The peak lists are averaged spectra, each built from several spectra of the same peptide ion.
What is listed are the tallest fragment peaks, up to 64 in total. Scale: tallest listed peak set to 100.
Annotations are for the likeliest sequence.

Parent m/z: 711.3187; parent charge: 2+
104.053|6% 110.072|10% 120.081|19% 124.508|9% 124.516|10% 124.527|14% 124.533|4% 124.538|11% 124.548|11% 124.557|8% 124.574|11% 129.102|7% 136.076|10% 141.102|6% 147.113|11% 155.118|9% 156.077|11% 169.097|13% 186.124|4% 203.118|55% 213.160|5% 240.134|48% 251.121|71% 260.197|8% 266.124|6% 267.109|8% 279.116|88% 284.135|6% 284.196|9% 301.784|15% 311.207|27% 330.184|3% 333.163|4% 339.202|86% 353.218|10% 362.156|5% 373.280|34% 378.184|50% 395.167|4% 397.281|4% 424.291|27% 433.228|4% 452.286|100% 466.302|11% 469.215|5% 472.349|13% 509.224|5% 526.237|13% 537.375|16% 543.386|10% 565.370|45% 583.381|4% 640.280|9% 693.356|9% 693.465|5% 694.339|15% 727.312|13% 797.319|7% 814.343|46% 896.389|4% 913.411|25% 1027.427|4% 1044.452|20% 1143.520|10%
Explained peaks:
104.05 → immonium M
110.07 → immonium H
120.08 → immonium F
156.08 → y1
251.12 → a2
266.12 → y2-H2O
267.11 → y2-NH3
279.12 → b2
284.14 → y2
330.18 → internal VMV
362.16 → internal MVM
378.18 → b3
395.17 → y3-NH3
469.22 → y4
509.22 → b4
526.24 → y5
640.28 → y6
727.31 → y7
797.32 → y8-NH3
814.34 → y8
913.41 → y9
1027.43 → y10-NH3
1044.45 → y10
1143.52 → y11
Sequence: FMVMVSSNGGQQH
Certainty: 0.99
Alternatives: none close
Elemental formula: C59H92N18O19S2 | Monoisotopic mass: 1420.6228 Da | From protein: Tol-Pal system protein TolB (tolB, P0A855) | Position in protein: 345-357 | Organism: Escherichia coli | Residues the ladder does not order: F1-M2, G10-Q11

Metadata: The sample is from Escherichia coli. Fragmentation used: HCD.